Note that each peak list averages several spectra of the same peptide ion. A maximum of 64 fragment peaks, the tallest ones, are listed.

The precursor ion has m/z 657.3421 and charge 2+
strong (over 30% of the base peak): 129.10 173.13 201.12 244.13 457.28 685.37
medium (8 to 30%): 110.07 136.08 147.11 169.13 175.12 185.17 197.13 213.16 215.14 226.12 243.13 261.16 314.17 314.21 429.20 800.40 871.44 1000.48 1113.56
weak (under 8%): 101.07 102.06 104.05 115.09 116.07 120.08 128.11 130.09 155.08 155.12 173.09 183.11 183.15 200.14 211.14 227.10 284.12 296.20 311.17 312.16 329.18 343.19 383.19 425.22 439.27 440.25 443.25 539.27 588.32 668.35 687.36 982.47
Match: TVLEADPMPVNK 99%
Modifications: none | Molecular formula: C57H96N14O19S | Bonds covered: 9 of 11
Fragment annotation:
| m/z | ion |
|---|---|
| 102.06 | imm(E) |
| 104.05 | imm(M) |
| 129.10 | y1-H2O |
| 130.09 | y1-NH3 |
| 147.11 | y1 |
| 169.13 | internal-PV-CO |
| 173.13 | a2 |
| 183.11 | b2-H2O |
| 185.17 | internal-VL-CO |
| 197.13 | internal-PV |
| 201.12 | b2 |
| 213.16 | internal-VL |
| 215.14 | internal-LE-CO |
| 243.13 | internal-LE |
| 244.13 | y2-NH3 |
| 261.16 | y2 |
| 284.12 | internal-ADP |
| 296.20 | b3-H2O |
| 311.17 | internal-PVN |
| 314.17 | internal-LEA |
| 314.21 | b3 |
| 343.19 | y6++ |
| 425.22 | internal-PMPV |
| 429.20 | internal-LEAD |
| 439.27 | y4-H2O |
| 440.25 | y4-NH3 |
| 443.25 | b4 |
| 457.28 | y4 |
| 539.27 | internal-PMPVN |
| 588.32 | y5 |
| 668.35 | y6-NH3 |
| 685.37 | y6 |
| 800.40 | y7 |
| 871.44 | y8 |
| 982.47 | y9-H2O |
| 1000.48 | y9 |
| 1113.56 | y10 |

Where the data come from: Organism(s): Escherichia coli. The technique used to fragment the peptides was HCD.